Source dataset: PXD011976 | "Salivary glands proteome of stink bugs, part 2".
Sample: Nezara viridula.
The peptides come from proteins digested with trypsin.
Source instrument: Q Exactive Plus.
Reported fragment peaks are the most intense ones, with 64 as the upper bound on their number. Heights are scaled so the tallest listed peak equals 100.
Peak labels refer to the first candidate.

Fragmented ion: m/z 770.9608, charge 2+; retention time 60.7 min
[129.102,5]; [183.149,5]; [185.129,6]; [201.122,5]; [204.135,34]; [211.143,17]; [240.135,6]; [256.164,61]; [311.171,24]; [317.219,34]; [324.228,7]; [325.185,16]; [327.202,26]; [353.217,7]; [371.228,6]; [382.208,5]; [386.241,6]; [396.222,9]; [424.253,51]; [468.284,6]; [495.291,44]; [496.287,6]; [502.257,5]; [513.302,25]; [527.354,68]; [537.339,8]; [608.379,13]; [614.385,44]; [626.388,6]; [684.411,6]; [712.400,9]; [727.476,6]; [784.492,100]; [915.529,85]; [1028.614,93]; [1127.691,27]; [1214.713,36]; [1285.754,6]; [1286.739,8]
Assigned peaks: y(2)+ = 204.135; y(3)+ = 317.219; y(5)+ = 527.354; y(6)+ = 614.385; y(7)+ = 727.476; y(8)+ = 784.492; y(9)+ = 915.529; y(10)+ = 1028.614; y(11)+ = 1127.691; y(12)+ = 1214.713; y(13)+ = 1285.754; b(3)+ = 256.164; b(4)+ = 327.202; b(6)+ = 513.302; b(7)+ = 626.388; y(1)-H2O+ = 129.102; b(5)-H2O+ = 396.222; b(6)-H2O+ = 495.291; b(7)-H2O+ = 608.379; int PI-CO = 183.149; int AL = 185.129; int LS = 201.122; int PI = 211.143; int PIL = 324.228; int LASV = 371.228
Call: AALASVIMGLSPILGK
Posterior probability: 0.99
Other possibilities: -
Modified residues: none
Chemical formula: C70H125N17O19S
Share of listed intensity explained: 83%
Bonds covered: 11 of 15
Protein match: Protein phosphatase PP2A regulatory subunit A (NEZAVI_LOCUS15418, A0A9P0HTL4)
Residues: 345-360
Organism: Nezara viridula
Order not shown by the fragments: A1-L3, P12-I13, G15-K16